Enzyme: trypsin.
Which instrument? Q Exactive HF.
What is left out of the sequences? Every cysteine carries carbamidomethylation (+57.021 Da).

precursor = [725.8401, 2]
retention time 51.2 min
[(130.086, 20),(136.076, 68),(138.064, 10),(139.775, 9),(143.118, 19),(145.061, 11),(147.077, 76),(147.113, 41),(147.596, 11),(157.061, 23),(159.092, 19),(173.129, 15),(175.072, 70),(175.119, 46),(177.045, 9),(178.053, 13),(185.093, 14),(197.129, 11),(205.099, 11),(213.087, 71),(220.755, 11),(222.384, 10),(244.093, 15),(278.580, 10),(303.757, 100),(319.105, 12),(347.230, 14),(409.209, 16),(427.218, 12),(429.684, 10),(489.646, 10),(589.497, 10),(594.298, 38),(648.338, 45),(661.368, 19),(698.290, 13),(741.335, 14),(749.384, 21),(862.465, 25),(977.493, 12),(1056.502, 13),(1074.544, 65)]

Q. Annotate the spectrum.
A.
y_1-NH3	130.086
a_2	147.077
y_1	147.113
b_2-H2O	157.061
imm W	159.092
b_2	175.072
DP-CO internal	185.093
DP internal	213.087
b_3-H2O	244.093
y_3	347.230
PDLT internal	427.218
y_5	648.338
y_6	749.384
y_7	862.465
y_8	977.493
y_9	1074.544

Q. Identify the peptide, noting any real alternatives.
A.
1. SSSDPDLTWN[Deamidated]SLK: 98%

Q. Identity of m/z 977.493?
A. The ion y_8 gives the peak at m/z 977.493; it corresponds to the last 8 residues (DLTWNSLK), charge 1+.

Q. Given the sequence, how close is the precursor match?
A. Theory gives m/z 725.8385; the error is then +2.3 ppm.

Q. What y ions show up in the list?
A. y1, y3, y5, y6, y7, y8 and y9.

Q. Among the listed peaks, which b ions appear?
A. b2.